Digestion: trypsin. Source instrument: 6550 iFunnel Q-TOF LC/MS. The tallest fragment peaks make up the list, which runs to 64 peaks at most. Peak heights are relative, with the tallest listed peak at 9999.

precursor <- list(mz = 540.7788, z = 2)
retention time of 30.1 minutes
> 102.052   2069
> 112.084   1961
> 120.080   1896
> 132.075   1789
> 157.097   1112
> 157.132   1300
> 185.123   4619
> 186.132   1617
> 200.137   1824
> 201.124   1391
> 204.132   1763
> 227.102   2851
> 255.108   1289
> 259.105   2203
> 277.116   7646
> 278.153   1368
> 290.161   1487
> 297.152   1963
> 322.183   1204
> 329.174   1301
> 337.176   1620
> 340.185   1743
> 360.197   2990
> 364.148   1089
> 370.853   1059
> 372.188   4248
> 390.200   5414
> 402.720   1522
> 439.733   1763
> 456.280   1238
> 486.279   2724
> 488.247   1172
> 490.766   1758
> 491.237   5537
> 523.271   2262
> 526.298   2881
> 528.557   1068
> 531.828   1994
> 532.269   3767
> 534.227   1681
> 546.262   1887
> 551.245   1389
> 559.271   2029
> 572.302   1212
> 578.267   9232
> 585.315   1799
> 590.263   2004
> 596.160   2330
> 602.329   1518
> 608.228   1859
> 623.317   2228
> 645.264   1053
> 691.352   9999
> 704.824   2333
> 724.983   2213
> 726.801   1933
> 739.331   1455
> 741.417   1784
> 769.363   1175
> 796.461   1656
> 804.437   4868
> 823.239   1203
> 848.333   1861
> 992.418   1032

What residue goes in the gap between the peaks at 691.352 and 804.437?
The gap is 113.085, which matches leucine or isoleucine (L/I), residue mass 113.084.

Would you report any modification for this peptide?
Negative.

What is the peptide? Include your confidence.
1. EFLLSMANR, 99%

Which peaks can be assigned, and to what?
- y3, 360.197
- y4, 491.237
- y5, 578.267
- y6, 691.352
- y7, 804.437
- y7^2, 402.720
- b2, 277.116
- b3, 390.200
- y6-18^2, 337.176
- b2-18, 259.105
- b3-18, 372.188
- b5-18, 572.302
- internal LS, 201.124
- imm(F), 120.080

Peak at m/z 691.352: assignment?
The signal at m/z 691.352 is annotated y6: the last 6 residues (LSMANR), charge 1+.

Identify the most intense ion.
At m/z 691.352: y6, corresponding to the last 6 residues (LSMANR), charge 1+.

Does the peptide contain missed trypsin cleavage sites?
The peptide contains none.

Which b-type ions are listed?
b2 and b3.